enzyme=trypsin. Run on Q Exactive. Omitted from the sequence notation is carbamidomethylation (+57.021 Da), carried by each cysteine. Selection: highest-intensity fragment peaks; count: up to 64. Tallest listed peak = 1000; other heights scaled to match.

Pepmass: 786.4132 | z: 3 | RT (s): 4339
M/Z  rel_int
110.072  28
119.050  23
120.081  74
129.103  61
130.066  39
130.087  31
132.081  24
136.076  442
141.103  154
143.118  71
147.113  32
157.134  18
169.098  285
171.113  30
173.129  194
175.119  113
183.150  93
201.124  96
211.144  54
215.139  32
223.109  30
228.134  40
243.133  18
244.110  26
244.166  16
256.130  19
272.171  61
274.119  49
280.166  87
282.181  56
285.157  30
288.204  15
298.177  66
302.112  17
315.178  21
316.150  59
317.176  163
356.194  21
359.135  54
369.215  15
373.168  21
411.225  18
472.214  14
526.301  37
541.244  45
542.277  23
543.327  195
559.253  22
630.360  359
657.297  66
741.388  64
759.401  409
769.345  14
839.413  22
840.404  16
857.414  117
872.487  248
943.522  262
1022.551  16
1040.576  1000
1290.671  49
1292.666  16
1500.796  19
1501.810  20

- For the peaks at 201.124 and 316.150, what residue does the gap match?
  The match is aspartate (D): gap 115.026, residue mass 115.027.

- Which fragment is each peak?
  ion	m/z
y1	175.12
y2	288.20
y5	543.33
y6	630.36
y7	759.40
y8	872.49
y9	943.52
y10	1040.58
y12	1290.67
y14	1500.80
b2	201.12
b3	316.15
b5	559.25
b8	857.41
y5-NH3	526.30
y7-H2O	741.39
b5-H2O	541.24
b7-NH3	769.35
b8-H2O	839.41
a2	173.13
AP-CO internal	141.10
GL-CO internal	143.12
AP internal	169.10
GL internal	171.11
PI-CO internal	183.15
PI internal	211.14
IE-CO internal	215.14
LN internal	228.13
IE internal	243.13
WG internal	244.11
SPA internal	256.13
DW-CO internal	274.12
PIS-H2O internal	280.17
API internal	282.18
GLN internal	285.16
PIS internal	298.18
DW internal	302.11
GLNA internal	356.19
DWG internal	359.14
APIS internal	369.22
PAIE internal	411.23
immonium Y	136.08
y14 isotope	1501.81

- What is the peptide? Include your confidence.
  - SIDWGLNAPISYPAIESPASLR [firm]